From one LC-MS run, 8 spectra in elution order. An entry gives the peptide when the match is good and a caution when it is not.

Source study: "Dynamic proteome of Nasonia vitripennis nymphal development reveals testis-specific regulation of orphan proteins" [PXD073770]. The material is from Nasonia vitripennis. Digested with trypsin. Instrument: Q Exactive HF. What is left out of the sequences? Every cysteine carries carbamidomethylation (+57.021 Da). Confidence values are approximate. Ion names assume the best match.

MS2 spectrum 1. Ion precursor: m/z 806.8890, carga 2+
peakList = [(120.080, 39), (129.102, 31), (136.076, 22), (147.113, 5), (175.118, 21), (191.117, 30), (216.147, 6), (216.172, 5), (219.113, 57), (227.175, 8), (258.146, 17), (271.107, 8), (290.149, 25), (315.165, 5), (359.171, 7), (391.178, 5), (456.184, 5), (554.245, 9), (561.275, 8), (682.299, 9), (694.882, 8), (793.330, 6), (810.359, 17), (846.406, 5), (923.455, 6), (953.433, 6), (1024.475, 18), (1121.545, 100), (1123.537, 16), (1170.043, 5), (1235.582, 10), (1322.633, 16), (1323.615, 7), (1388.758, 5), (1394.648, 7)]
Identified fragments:
y(1): 147.113
y(3): 391.178
y(4): 554.245
y(5): 682.299
y(6): 810.359
y(7): 923.455
y(8): 1024.475
y(9): 1121.545
y(9)++: 561.275
y(10): 1235.582
y(11): 1322.633
b(2): 219.113
b(3): 290.149
y(1)-H2O: 129.102
y(2)-H2O: 258.146
y(6)-NH3: 793.330
b(4)-H2O: 359.171
a(2): 191.117
imm(F): 120.080
imm(Y): 136.076
Suggested sequence: FAASNPTLQQYDEK selected as M+1
Confidence in the match: 0.99
PTMs: none
Molecular formula: C71H106N18O25

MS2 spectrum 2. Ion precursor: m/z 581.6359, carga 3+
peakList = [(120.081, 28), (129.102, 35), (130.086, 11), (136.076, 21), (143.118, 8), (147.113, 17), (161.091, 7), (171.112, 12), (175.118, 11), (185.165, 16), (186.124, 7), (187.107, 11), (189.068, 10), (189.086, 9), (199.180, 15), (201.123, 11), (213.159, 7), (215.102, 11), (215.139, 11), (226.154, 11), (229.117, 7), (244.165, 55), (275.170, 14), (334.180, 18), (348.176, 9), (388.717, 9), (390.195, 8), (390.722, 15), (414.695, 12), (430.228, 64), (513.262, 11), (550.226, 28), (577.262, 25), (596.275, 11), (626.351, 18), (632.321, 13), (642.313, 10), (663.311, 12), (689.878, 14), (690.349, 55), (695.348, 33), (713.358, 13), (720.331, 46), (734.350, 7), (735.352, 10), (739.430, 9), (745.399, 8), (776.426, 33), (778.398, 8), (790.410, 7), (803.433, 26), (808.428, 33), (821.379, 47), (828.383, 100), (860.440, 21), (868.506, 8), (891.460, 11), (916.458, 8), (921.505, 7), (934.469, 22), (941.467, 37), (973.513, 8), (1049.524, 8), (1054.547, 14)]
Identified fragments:
y(1): 147.113
y(3): 275.170
y(4): 390.195
y(5): 550.226
y(6): 663.311
y(7): 720.331
y(8): 821.379
y(9): 934.469
b(2): 189.086
b(6): 596.275
b(7): 695.348
b(7)++: 348.176
b(8): 808.428
b(9): 921.505
y(1)-H2O: 129.102
y(1)-NH3: 130.086
y(2)-H2O: 186.124
y(2)-NH3: 187.107
y(9)-H2O: 916.458
y(13)-H2O++: 690.349
b(8)-H2O: 790.410
a(2): 161.091
Suggested sequence: TSVGHNVLLTGLCDAGK selected as M+1
Confidence in the match: 0.99
PTMs: only the fixed ones
Molecular formula: C73H124N22O25S
Protein's organism: Nasonia vitripennis

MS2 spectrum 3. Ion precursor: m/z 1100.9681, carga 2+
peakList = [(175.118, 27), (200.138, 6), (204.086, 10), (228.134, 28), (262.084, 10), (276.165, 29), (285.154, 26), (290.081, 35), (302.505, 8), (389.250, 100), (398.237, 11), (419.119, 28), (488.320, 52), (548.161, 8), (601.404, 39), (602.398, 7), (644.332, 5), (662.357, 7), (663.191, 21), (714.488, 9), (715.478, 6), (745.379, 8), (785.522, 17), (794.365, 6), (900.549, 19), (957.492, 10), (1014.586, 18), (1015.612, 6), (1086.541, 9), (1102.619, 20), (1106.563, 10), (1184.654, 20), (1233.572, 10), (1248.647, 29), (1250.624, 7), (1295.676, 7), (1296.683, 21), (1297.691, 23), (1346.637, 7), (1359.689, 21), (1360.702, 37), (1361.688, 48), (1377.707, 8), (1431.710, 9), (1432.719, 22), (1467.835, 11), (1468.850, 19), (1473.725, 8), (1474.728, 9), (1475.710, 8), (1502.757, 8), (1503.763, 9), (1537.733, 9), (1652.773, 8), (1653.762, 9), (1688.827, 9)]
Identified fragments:
y(1): 175.118
y(2): 276.165
y(3): 389.250
y(4): 488.320
y(5): 601.404
y(6): 714.488
y(7): 785.522
y(8): 900.549
y(9): 1014.586
y(11): 1248.647
y(12): 1377.707
y(13): 1537.733
y(14): 1652.773
b(2): 290.081
b(3): 419.119
b(4): 548.161
b(5): 663.191
y(11)-CH4SO: 1184.654
y(12)-H2O: 1359.689
y(12)-NH3: 1360.702
y(13)-CH4SO: 1473.725
a(2): 262.084
y(13)-CH4SO M+1: 1474.728
Suggested sequence: CEEEDCEM[+15.9949]SNDALLVLTR selected as M+1
Confidence in the match: 0.99
PTMs: oxidation on M8
Molecular formula: C86H142N24O37S3
Protein's organism: Nasonia vitripennis

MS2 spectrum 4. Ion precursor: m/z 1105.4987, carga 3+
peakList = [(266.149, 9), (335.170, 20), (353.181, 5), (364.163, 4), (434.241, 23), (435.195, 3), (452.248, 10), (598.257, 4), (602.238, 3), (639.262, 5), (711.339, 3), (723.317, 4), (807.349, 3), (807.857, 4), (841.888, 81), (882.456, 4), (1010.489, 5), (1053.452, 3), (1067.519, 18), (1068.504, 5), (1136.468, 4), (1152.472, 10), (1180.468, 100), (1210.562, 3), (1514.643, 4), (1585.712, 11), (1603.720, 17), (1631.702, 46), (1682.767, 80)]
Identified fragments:
y(3): 364.163
y(4): 435.195
y(5): 598.257
y(6): 711.339
y(9): 1010.489
y(11): 1210.562
y(14): 1585.712
y(15): 1682.767
y(15)++: 841.888
y(20)++: 1067.519
b(5): 602.238
b(11): 1180.468
b(12)++: 639.262
b(14)++: 723.317
b(16): 1631.702
b(22)++: 1152.472
b(15)-H2O: 1514.643
b(16)-H2O++: 807.349
b(16)-NH3++: 807.857
a(16): 1603.720
PPA internal: 266.149
PPAS internal: 353.181
PPASV internal: 452.248
Suggested sequence: RDQDSSSSSTEPPASVPPYDEAEGLLYACGK selected as M+1
Confidence in the match: 0.90
PTMs: only the fixed ones
Molecular formula: C139H213N37O55S

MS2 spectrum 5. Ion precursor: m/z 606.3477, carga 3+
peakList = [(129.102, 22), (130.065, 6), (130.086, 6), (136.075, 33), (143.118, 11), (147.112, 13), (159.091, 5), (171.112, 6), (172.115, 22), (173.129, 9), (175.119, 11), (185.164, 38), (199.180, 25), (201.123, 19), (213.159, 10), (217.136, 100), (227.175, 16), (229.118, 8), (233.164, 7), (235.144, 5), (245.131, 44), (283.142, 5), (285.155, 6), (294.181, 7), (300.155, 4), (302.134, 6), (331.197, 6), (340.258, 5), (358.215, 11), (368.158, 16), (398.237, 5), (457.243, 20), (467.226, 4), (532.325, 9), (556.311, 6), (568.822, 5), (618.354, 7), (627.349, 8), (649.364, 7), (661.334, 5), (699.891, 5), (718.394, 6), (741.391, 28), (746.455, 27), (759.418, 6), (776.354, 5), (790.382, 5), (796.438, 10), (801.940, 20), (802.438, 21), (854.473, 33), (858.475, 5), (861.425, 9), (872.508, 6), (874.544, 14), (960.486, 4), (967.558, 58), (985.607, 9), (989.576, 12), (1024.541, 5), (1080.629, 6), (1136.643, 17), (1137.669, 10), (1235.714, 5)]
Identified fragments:
y(1): 175.119
y(6): 746.455
y(7): 874.544
y(8): 989.576
y(9): 1136.643
y(9)++: 568.822
y(10): 1235.714
y(10)++: 618.354
y(11)++: 699.891
y(13)++: 801.940
y(14)++: 858.475
b(2): 213.159
a(2): 185.164
GFY internal: 368.158
GFYV internal: 467.226
imm(Y): 136.075
y(13)++ M+1: 802.438
Suggested sequence: VIGFYVFDKPYLVVR selected as M+2
Confidence in the match: 0.99
PTMs: none
Molecular formula: C91H135N19O20
Protein's organism: Nasonia vitripennis

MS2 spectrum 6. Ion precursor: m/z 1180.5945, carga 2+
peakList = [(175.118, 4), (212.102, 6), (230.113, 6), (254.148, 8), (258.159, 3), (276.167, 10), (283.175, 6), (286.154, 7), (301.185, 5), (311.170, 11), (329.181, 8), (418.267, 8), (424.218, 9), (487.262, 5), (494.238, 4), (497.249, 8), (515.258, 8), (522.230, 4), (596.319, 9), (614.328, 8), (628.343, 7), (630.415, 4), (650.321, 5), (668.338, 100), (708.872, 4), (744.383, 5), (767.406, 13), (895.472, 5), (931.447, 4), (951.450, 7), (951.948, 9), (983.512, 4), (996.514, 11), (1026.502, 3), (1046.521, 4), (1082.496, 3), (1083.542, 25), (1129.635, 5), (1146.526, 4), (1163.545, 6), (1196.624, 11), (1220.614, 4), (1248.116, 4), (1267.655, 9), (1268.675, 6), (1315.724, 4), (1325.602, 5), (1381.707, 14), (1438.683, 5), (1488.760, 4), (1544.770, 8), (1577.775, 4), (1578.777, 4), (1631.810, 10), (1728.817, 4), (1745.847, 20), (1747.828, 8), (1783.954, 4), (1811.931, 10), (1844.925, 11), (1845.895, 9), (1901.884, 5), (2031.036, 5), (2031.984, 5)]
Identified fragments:
y(4): 424.218
y(6): 668.338
y(7): 767.406
y(8): 895.472
y(9): 996.514
y(10): 1083.542
y(11): 1196.624
y(12): 1267.655
y(13): 1381.707
y(14): 1544.770
y(15): 1631.810
y(16): 1745.847
y(17): 1844.925
b(3): 230.113
b(4): 329.181
b(5): 515.258
b(6): 614.328
b(11): 1163.545
y(16)-NH3: 1728.817
b(3)-H2O: 212.102
b(4)-H2O: 311.170
b(5)-H2O: 497.249
b(6)-H2O: 596.319
b(11)-NH3: 1146.526
b(20)-H2O: 2031.984
a(4): 301.185
a(5): 487.262
VW-CO internal: 258.159
VW internal: 286.154
PFGGY internal: 522.230
Suggested sequence: AGTVWVNSYNALSTQVPFGGYK selected as M+1
Confidence in the match: 0.99
PTMs: none
Molecular formula: C109H159N27O32
Protein's organism: Nasonia vitripennis

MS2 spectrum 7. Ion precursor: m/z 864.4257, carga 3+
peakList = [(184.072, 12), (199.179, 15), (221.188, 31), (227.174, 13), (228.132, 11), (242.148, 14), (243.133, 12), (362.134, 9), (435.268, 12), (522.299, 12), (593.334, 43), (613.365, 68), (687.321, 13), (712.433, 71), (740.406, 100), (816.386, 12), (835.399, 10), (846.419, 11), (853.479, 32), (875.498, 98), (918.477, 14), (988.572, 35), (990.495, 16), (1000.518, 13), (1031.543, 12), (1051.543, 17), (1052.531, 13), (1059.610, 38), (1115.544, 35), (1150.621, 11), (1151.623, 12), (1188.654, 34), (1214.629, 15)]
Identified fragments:
y(3): 435.268
y(4): 522.299
y(5): 593.334
y(6): 740.406
y(7): 853.479
y(8): 1000.518
y(9): 1115.544
y(10): 1214.629
b(6): 687.321
b(9): 990.495
y(9)-CH4SO: 1051.543
y(10)-CH4SO: 1150.621
b(7)-H2O: 816.386
VDM[+15.9949] internal: 362.134
y(10)-CH4SO M+1: 1151.623
Suggested sequence: DKSDLQFGVEQEVDM[+15.9949]IFASFIR selected as M+1
Confidence in the match: 0.90
PTMs: oxidation on M15
Molecular formula: C115H176N28O38S

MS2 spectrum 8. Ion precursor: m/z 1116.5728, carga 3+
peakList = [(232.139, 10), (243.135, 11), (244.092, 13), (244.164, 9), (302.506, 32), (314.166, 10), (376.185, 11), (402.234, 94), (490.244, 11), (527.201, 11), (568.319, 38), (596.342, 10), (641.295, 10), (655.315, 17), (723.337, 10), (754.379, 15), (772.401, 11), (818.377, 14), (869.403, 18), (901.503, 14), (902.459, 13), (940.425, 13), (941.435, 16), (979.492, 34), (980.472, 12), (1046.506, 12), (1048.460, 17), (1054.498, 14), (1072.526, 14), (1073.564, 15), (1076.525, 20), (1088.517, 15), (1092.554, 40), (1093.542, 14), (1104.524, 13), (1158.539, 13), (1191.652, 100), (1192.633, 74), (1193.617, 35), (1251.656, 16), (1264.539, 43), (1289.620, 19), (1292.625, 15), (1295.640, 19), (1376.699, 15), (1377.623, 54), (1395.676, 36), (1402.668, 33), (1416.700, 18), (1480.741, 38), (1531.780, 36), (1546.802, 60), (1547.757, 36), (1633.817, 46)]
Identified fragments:
y(7): 869.403
y(12): 1402.668
b(5): 568.319
b(9): 979.492
b(9)++: 490.244
b(11): 1191.652
b(11)++: 596.342
b(20)++: 1073.564
a(3): 314.166
Suggested sequence: HGFILPADQIVPNGEEILDSFLAM[+15.9949]FDEALK selected as M+2
Confidence in the match: 0.25
Close rivals: HGFILPADQIVPN[+0.9840]GEEILDSFLAM[+15.9949]FDEALK selected as M+1, probability 0.05; something unlisted, probability 0.70